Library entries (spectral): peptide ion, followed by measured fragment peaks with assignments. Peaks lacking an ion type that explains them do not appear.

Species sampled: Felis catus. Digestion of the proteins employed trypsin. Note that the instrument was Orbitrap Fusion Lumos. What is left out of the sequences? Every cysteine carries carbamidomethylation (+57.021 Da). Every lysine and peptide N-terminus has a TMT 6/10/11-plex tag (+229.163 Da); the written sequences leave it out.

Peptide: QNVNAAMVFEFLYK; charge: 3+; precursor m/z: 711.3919
101.071,3% "immonium Q"
104.053,18% "immonium M"
120.081,40% "immonium F"
136.075,19% "immonium Y"
219.149,5% "internal-VF-CO"
230.170,30% "cleaved tag"
247.144,6% "internal-VF"
249.123,10% "internal-FE-CO"
277.118,17% "internal-FE"
376.276,65% "y1"
424.187,6% "internal-FEF"
472.272,8% "b2"
539.339,100% "y2"
571.341,11% "b3"
652.423,36% "y3"
668.353,4% "b4-NH3"
685.383,16% "b4"
756.420,38% "b5"
799.488,36% "y4"
810.431,5% "b6-NH3"
827.457,89% "b6"
911.513,4% "y5-NH3"
928.533,17% "y5"
930.503,6% "a7"
958.497,88% "b7"
1057.563,28% "b8"
1075.603,17% "y6"
1204.634,6% "b9"
Estimated probability: 0.99

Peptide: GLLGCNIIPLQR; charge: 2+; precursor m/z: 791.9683
175.119,59% "y1"
230.170,100% "cleaved tag"
286.151,21% "y2-NH3"
287.192,28% "b1"
339.202,15% "internal-PLQ"
372.281,28% "a2"
400.275,51% "b2"
496.288,26% "y4-NH3"
513.314,54% "y4"
513.360,39% "b3"
570.384,13% "b4"
626.398,16% "y5"
730.412,20% "b5"
844.455,53% "b6"
957.541,33% "b7"
1070.615,53% "b8"
Estimated probability: 0.99

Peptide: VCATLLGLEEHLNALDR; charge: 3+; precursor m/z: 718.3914
102.055,3% "immonium E"
110.071,38% "immonium H"
143.117,4% "internal-LG-CO"
158.092,3% "y1-NH3"
171.112,6% "internal-LG"
175.118,34% "y1"
223.155,6% "internal-HL-CO"
230.170,13% "cleaved tag"
243.134,4% "internal-LE"
249.097,7% "internal-EH-H2O"
251.149,6% "internal-HL"
267.109,8% "internal-EH"
273.119,6% "y2-NH3"
290.145,5% "y2"
299.170,5% "internal-LNA"
301.244,8% "a1"
315.112,3% "internal-CAT-H2O"
329.238,12% "b1"
333.122,3% "internal-CAT"
378.140,5% "internal-EEH-H2O"
380.195,2% "internal-EHL"
396.151,4% "internal-EEH"
403.230,6% "y3"
419.730,22% "y7++"
461.274,3% "a2"
474.267,13% "y4"
475.246,5% "y8-H2O++"
484.252,5% "y8++"
489.269,14% "b2"
532.313,5% "a3"
539.768,6% "y9-H2O++"
548.771,4% "y9++"
560.306,23% "b3"
571.284,9% "y5-NH3"
588.310,52% "y5"
605.314,5% "y10++"
633.358,8% "a4"
633.825,6% "y11++"
643.343,25% "b4-H2O"
661.354,80% "b4"
684.366,4% "y6-NH3"
690.367,6% "y12++"
701.393,70% "y6"
712.385,5% "precursor-H2O+++"
726.890,15% "b11++"
746.443,11% "a5"
756.427,14% "b5-H2O"
774.438,100% "b5"
783.432,6% "b12++"
821.422,3% "y7-NH3"
838.452,47% "y7"
875.969,3% "b14++"
887.521,42% "b6"
944.542,85% "b7"
949.487,6% "y8-H2O"
950.476,3% "y8-NH3"
967.495,36% "y8"
990.026,3% "b16++"
1029.632,4% "a8"
1057.625,15% "b8"
1078.527,7% "y9-H2O"
1096.537,36% "y9"
1186.669,18% "b9"
1209.621,10% "y10"
1248.629,3% "y11-H2O"
1266.641,44% "y11"
1287.721,3% "a10"
1315.712,25% "b10"
1379.727,14% "y12"
1492.811,3% "y13"
Estimated probability: 0.99

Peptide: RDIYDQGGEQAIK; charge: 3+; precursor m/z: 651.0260
101.071,10% "immonium Q"
136.075,10% "immonium Y"
230.170,54% "cleaved tag"
251.153,34% "b2++"
376.276,79% "y1"
446.740,100% "b5++"
489.360,53% "y2"
560.397,49% "y3"
567.793,11% "b8++"
632.312,41% "b9++"
645.350,35% "precursor-NH3+++"
671.429,18% "y4-NH3"
688.454,25% "y4"
696.342,28% "b10++"
731.857,17% "b11++"
875.442,23% "b5-NH3"
892.470,20% "b5"
1059.602,25% "y8"
1077.543,11% "b7"
1263.616,12% "b9"
Estimated probability: 0.99